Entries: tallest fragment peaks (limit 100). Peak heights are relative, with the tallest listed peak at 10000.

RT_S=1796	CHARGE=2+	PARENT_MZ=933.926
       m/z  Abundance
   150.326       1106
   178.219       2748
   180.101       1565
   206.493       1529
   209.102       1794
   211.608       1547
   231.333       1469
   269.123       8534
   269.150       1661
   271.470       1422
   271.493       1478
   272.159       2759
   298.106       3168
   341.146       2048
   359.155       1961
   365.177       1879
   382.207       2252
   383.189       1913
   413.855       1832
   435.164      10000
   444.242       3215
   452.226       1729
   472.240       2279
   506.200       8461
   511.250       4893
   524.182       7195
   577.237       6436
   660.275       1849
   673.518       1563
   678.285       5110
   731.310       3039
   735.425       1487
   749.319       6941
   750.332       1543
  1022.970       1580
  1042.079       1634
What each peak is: 298.106 (y2) | 435.164 (y3) | 506.200 (y4) | 577.237 (y5) | 678.285 (y6) | 749.319 (y7) | 359.155 (b4) | 472.240 (b5) | 660.275 (y6-H2O) | 731.310 (y7-H2O) | 341.146 (b4-H2O) | 444.242 (a5) | 209.102 (AH internal) | 272.159 (TGL internal)
Peptide matches: {"AETGLLM(ox)GTEVATAAHC(triox)K": 0.35}

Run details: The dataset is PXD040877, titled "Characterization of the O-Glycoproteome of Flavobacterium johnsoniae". Sample origin: Flavobacterium johnsoniae UW101. Experimental condition: strain: UW101; material: soluble fraction; extract: SDS-PAGE gel bands, trypsin digest. The proteins were cleaved with trypsin. Acquisition instrument: Orbitrap Fusion Lumos.